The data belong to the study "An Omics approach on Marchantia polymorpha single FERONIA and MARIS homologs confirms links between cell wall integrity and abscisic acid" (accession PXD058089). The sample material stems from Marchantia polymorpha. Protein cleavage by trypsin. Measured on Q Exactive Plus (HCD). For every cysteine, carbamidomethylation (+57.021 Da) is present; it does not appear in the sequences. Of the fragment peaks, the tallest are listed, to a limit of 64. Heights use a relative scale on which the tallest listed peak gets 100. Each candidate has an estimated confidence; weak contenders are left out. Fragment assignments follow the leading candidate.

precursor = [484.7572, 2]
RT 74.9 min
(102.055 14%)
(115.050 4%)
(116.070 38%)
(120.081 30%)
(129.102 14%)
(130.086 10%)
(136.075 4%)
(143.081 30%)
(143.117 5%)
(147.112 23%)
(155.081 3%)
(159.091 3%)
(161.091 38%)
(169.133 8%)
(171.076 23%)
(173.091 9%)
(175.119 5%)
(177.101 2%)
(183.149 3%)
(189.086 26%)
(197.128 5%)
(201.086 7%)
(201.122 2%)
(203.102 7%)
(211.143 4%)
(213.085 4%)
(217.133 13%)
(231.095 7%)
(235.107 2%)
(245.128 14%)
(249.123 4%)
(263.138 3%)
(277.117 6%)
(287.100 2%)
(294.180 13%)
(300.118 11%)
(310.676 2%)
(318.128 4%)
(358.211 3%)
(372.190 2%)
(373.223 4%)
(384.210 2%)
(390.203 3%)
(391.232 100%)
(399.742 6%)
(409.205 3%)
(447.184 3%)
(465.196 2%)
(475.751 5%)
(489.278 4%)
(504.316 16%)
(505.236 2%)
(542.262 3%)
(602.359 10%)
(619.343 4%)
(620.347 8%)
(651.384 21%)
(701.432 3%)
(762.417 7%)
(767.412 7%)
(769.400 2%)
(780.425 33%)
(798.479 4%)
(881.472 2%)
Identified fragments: 147.112 y1 +K, 294.180 y2 +F, 391.232 y3 +P, 504.316 y4 +L, 651.384 y5 +F, 780.425 y6 +E, 881.472 y7 +T, 189.086 b2 +ST, 318.128 b3 +E, 465.196 b4 +F, 129.102 y1-H2O, 130.086 y1-NH3, 373.223 y3-H2O, 762.417 y6-H2O, 171.076 b2-H2O, 300.118 b3-H2O, 447.184 b4-H2O, 161.091 a2, 475.751 p-H2O^2, 183.149 int(LP-CO), 203.102 int(TE-CO), 211.143 int(LP), 213.085 int(TE-H2O), 217.133 int(PF-CO), 231.095 int(TE), 245.128 int(PF), 249.123 int(EF-CO), 277.117 int(EF), 358.211 int(FLP), 372.190 int(EFL-H2O), 390.203 int(EFL), 102.055 Imm-E, 120.081 Imm-F
Best hit: STEFLPFK
Chance of being right: 0.99
Modifications: none | Elemental formula: C47H69N9O13 | Calculated mass: 967.5015 Da | Explained intensity: 71% | Backbone bonds with an ion: 7 of 7 | Species: Marchantia polymorpha | Precursor neutral mass: 967.500 Da | Residues whose order the peaks leave open: none